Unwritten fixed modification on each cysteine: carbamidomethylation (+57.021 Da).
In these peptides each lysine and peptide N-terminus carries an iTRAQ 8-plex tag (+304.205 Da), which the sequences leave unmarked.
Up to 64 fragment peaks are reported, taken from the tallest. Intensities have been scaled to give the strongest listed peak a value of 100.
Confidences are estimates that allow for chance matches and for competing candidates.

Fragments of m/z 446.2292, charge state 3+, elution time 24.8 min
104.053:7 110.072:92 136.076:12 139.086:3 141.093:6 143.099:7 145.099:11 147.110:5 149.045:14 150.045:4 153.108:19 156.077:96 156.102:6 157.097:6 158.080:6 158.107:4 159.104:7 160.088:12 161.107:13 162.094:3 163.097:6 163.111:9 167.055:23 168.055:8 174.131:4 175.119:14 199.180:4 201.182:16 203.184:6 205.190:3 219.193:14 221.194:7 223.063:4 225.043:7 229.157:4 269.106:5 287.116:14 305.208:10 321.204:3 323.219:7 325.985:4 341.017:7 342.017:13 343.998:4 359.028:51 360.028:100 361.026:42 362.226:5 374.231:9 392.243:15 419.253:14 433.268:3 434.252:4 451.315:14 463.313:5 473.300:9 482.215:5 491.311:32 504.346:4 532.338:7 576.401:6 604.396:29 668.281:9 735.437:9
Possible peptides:
1) NLHADCFR (good, 95%)
Calculated monoisotopic mass: 1335.6661 Da
Precursor mass error: -0.2 ppm
Explained intensity: 16%
Backbone bonds with an ion: 5 of 7
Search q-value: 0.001
Species: Penaeus vannamei
Measured neutral mass: 1335.666 Da
Residues whose order the peaks leave open: A4-D5, C6-F7
Peak annotations: 110.072 is imm. H; 175.119 is y1; 419.253 is b1; 668.281 is y5; 532.338 is b2; 482.215 is y3; 504.346 is a2

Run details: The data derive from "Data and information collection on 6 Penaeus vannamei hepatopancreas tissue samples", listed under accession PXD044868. The sample was obtained from Penaeus vannamei. Digestion of the proteins employed trypsin. Data were collected on Q Exactive HF.